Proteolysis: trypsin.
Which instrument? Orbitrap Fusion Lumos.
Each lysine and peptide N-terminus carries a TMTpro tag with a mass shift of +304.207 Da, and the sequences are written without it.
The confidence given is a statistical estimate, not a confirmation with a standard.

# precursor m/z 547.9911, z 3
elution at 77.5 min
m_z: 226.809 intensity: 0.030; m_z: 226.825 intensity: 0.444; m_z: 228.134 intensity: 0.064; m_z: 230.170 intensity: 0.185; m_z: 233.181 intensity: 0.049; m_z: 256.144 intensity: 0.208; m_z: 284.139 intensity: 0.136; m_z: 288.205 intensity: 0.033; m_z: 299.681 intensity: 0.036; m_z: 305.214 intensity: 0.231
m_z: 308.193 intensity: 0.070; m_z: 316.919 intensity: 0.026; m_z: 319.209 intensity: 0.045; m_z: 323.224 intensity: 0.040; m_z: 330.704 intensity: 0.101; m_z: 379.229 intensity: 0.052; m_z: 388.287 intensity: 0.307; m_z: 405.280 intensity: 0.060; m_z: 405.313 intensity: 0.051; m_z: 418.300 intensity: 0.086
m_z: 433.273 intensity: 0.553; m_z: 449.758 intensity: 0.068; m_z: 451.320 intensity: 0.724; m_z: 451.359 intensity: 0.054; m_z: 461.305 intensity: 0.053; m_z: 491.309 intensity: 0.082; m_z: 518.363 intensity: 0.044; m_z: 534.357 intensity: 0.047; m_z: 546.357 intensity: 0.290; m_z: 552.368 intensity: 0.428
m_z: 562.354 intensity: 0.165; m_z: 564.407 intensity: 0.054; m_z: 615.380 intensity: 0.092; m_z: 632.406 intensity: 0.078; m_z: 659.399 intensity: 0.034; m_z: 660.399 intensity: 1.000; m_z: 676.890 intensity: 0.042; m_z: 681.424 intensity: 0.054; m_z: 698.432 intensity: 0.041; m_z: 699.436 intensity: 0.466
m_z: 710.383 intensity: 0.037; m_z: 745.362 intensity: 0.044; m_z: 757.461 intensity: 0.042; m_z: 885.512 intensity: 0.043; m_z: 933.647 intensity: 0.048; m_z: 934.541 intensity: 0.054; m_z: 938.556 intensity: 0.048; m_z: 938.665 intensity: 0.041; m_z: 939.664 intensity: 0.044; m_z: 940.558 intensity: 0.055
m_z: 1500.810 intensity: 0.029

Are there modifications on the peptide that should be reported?
Nope.

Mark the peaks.
228.13 internal LN, 256.14 internal PW-CO, 284.14 internal PW, 305.21 intact tag, 405.28 a1, 433.27 b1, 451.32 y1, 518.36 a2, 534.36 y2-H2O, 546.36 b2, 552.37 y2, 632.41 a3, 660.40 b3, 681.42 y3-H2O, 699.44 y3, 885.51 y4

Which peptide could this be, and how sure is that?
QLNPWFTK [very high, 99%]

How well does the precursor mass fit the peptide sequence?
m/z (calc) = 547.9918; error = -1.3 ppm.

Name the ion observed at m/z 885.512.
The peak at m/z 885.512 belongs to y4, i.e. the last 4 residues (WFTK), charge 1+.